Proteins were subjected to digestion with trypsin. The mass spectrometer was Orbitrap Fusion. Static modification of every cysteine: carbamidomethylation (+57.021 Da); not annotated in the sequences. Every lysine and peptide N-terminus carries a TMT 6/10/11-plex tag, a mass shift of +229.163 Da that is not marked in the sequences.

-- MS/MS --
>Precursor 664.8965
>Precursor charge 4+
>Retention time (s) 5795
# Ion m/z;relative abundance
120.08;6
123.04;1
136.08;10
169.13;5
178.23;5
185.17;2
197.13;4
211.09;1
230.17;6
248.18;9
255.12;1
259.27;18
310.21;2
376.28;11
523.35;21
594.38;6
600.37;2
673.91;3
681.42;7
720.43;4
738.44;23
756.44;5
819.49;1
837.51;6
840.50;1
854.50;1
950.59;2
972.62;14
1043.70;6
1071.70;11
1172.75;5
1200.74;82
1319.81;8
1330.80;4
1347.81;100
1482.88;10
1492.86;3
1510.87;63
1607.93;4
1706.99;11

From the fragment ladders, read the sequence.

Neutral precursor mass: 2655.557 Da, from m/z 664.8965 at charge 4+.

Starting from water plus a proton (19.018), the y series reads from the C-terminus:
y1 376.28: +357.26 = K(+229.16)
y2 523.35: +147.07 = F
y3 594.38: +71.03 = A
y4 681.42: +87.04 = S
y5 738.44: +57.02 = G
y6 837.51: +99.07 = V
y7 950.59: +113.08 = L/I
Spacing between the final y ion and MH+: 1705.97 = a gap of unknown composition

For the b series, read from the N-terminus and start from a proton (1.007):
b 972.62: +971.61 = a gap of unknown composition
b 1071.70: +99.08 = V
b 1200.74: +129.04 = E
b 1347.81: +147.07 = F
b 1510.87: +163.06 = Y
b 1607.93: +97.06 = P
b 1706.99: +99.06 = V

From these steps alone: <971.61>VEFYPVLVGSAFK. Read L as L or I.

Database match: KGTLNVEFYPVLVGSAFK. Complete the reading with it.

(+229.16)-K(+229.16)GTLN weighs 971.617, for the gap of 971.61.
The peptide's calculated mass is 2655.561 Da.

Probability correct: 99%
Interpreted peaks: F immonium (120.08) | Y immonium (136.08) | int. PV-CO (169.13) | int. PV (197.13) | intact tag (230.17) | int. PVL (310.21) | y1+ (376.28) | y2+ (523.35) | y3+ (594.38) | y4+ (681.42) | y5-H2O+ (720.43) | y5+ (738.44) | y6-H2O+ (819.49) | y6+ (837.51) | y7+ (950.59) | b5+ (972.62) | a6+ (1043.70) | b6+ (1071.70) | a7+ (1172.75) | b7+ (1200.74) | a8+ (1319.81) | b8+ (1347.81) | a9+ (1482.88) | b9-H2O+ (1492.86) | b9+ (1510.87) | b10+ (1607.93) | b11+ (1706.99)